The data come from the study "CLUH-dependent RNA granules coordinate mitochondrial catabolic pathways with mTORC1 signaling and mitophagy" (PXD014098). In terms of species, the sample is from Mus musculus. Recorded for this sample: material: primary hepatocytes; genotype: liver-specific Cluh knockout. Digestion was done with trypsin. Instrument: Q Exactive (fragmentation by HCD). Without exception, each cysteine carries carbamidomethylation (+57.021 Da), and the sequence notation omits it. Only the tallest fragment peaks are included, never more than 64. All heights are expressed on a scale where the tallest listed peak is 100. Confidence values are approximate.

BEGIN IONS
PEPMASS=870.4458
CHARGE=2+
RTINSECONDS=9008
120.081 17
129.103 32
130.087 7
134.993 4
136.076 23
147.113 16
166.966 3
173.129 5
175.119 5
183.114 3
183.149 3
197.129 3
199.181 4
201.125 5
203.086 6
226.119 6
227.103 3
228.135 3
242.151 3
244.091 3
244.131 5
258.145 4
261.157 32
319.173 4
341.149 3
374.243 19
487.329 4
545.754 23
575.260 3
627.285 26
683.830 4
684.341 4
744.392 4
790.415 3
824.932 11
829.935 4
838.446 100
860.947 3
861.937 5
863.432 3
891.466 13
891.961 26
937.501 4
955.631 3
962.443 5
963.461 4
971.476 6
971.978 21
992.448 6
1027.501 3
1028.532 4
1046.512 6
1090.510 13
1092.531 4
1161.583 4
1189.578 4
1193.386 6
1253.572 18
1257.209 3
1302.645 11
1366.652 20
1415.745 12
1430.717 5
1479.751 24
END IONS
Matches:
#1 M[Oxidation]MALDREVQYLLNK (confidence 50%)
#2 MM[Oxidation]ALDREVQYLLNK (confidence 40%)
The peaks do not settle the modification site.
Taxon: Mus musculus; Precursor neutral mass: 1738.877 Da
Ions assigned, taking the likeliest candidate: y1 +K at 147.113, y2 +N at 261.157, y3 +L at 374.243, y4 +L at 487.329, b8 at 962.443, b9 +Q at 1090.510, b9^2+ at 545.754, b10 +Y at 1253.572, b10^2+ at 627.285, b11 +L at 1366.652, b11^2+ at 683.830, b12 +L at 1479.751, y1-18 at 129.103, y1-17 at 130.087, y2-17 at 244.131, b10-64 at 1189.578, b12-64 at 1415.745, precursor-64^2+ at 838.446, precursor-17^2+ at 861.937, imm. Y at 136.076